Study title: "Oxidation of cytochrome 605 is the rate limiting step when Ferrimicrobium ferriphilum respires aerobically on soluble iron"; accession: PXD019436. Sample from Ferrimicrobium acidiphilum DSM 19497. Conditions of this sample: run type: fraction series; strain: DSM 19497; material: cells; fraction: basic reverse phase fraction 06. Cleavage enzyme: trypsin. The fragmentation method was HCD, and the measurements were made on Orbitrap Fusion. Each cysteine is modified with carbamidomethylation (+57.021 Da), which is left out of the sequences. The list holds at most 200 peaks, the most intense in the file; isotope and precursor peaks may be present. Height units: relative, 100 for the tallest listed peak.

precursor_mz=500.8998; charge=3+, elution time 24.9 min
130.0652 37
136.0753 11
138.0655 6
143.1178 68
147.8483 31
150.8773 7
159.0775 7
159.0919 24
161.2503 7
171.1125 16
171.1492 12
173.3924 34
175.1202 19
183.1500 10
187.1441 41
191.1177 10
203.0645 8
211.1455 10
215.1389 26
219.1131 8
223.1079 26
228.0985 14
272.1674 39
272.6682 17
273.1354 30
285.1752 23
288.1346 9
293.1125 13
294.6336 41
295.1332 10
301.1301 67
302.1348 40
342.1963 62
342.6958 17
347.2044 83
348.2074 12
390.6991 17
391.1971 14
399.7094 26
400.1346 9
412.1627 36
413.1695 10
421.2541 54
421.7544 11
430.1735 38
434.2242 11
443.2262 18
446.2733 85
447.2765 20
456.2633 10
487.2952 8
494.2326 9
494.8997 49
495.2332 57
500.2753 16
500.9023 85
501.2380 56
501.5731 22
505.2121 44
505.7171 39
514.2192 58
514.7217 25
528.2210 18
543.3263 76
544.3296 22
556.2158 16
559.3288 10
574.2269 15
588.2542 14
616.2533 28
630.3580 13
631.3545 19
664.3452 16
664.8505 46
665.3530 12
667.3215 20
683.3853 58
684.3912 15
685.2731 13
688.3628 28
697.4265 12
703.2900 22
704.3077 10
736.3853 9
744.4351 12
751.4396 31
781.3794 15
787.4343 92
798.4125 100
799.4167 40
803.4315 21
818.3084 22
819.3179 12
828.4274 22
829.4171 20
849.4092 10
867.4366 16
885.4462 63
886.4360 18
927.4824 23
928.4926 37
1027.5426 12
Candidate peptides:
  HYEWSN[Ammonia-loss]GTPVTAR - 0.75
Observed mass: 1499.678 Da
Peaks accounted for: 136.0753 -> Y immonium, 159.0775 -> GT internal, 159.0919 -> W immonium, 175.1202 -> y1, 272.1674 -> y5^2+, 272.6682 -> y5^2+ M+1, 273.1354 -> a2, 293.1125 -> YE internal, 301.1301 -> b2, 342.1963 -> y7-H2O^2+, 342.6958 -> y7-H2O^2+ M+1, 347.2044 -> y3, 348.2074 -> y3 M+1, 399.7094 -> y8^2+, 412.1627 -> b3-H2O, 413.1695 -> b3-H2O M+1, 430.1735 -> b3, 434.2242 -> y9-H2O^2+, 443.2262 -> y9^2+, 446.2733 -> y4, 447.2765 -> y4 M+1, 494.8997 -> parent-H2O^3+, 495.2332 -> parent-H2O^3+ M+1, 500.9023 -> parent^3+, 501.2380 -> parent^3+ M+1, 501.5731 -> parent^3+ M+2, 528.2210 -> b9^2+, 543.3263 -> y5, 544.3296 -> y5 M+1, 588.2542 -> a4, 616.2533 -> b4, 683.3853 -> y7-H2O, 684.3912 -> y7-H2O M+1, 685.2731 -> b5-H2O, 703.2900 -> b5, 781.3794 -> y8-NH3, 798.4125 -> y8, 799.4167 -> y8 M+1, 867.4366 -> y9-H2O, 885.4462 -> y9